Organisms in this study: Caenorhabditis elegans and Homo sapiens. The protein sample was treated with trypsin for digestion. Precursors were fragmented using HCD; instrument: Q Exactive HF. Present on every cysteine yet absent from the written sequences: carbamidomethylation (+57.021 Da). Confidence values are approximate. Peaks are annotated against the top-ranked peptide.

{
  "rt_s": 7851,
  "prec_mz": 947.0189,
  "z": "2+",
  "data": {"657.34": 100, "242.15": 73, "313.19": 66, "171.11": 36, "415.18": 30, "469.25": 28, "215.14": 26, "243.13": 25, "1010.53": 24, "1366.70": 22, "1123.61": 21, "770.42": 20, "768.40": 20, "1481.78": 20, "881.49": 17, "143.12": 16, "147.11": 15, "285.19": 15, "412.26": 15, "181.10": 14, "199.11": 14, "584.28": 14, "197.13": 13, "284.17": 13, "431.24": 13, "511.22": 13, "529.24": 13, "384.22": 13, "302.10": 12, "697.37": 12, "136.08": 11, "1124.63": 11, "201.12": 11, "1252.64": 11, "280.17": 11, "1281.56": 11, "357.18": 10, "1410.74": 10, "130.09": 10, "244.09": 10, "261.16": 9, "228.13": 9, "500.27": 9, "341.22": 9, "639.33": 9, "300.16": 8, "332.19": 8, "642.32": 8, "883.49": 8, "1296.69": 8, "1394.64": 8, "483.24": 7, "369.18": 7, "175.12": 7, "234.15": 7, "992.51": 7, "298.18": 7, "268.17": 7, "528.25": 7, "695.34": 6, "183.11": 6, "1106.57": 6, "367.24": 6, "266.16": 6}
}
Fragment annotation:
mz,ion
147.11,y(1) +K
284.17,y(2) +H
431.24,y(3) +F
657.34,y(5) +PE
770.42,y(6) +I
883.49,y(7) +I
1124.63,y(9) +LQ
1296.69,y(11) +GD
1410.74,y(12) +N
1481.78,y(13) +A
171.11,b(2) +AV
242.15,b(3) +A
313.19,b(4) +A
412.26,b(5) +V
1010.53,b(11)
1123.61,b(12) +I
130.09,y(1)-NH3
266.16,y(2)-H2O
639.33,y(5)-H2O
697.37,y(12)-NH3²⁺
992.51,b(11)-H2O
143.12,a(2)
285.19,a(4)
341.22,internal VAAV
357.18,internal DLQ
Call: AVAAVANGDLQIIPEFHK (almost certain)
Mods: none
Formula: C86H137N23O25
Precursor mass error: +4.0 ppm
Intensity explained: 54%
Backbone bonds with an ion: 13 of 17
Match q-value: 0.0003
Protein: Valine--tRNA ligase (glp-4, Q9U1Q4)
Protein's organism: Caenorhabditis elegans
Observed mass: 1892.023 Da
Apparently also in the isolation window: LEGDINELEIALDHANK, charge 2, m/z 947.48; its peaks: b(2) 243.13, y(2) 261.16, b(3) 300.16, y(3) 332.19, b(4) 415.18, y(4) 469.25, y(5) 584.28, y(7) 768.40, y(8) 881.49, y(12) 1366.70